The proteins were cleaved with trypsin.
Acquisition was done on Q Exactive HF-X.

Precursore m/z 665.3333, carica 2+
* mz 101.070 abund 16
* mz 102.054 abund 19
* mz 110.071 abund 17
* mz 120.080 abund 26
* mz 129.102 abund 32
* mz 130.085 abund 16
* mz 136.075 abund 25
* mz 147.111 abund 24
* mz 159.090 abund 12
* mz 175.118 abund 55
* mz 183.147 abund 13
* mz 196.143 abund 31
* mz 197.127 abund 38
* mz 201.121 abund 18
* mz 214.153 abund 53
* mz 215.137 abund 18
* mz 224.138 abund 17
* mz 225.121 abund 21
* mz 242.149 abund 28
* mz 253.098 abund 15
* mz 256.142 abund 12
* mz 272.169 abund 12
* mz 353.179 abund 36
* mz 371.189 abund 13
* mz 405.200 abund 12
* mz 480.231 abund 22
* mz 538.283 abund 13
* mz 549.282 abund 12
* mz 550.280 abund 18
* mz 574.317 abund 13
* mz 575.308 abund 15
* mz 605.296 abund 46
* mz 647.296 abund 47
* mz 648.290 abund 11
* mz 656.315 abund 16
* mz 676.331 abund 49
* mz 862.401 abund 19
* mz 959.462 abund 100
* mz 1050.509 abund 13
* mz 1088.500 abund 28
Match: QIEPWAGTSQGR
Assignment confidence: very high, 99%
Elemental formula: C57H88N18O19
Theoretical neutral mass: 1328.6473 Da
Error: +3.6 ppm
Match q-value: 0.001
Neutral mass: 1328.652 Da
Residues the ladder does not order: Q1-I2, G7-G11
What each peak is:
  101.070 a(1)
  102.054 Imm-E
  159.090 Imm-W
  175.118 y(1)
  214.153 a(2)
  224.138 b(2)-H2O
  225.121 b(2)-NH3
  242.149 b(2)
  353.179 b(3)-H2O
  371.189 b(3)
  480.231 y(9)++
  605.296 y(6)
  656.315 precursor-H2O++
  676.331 y(7)
  862.401 y(8)
  959.462 y(9)
  1088.500 y(10)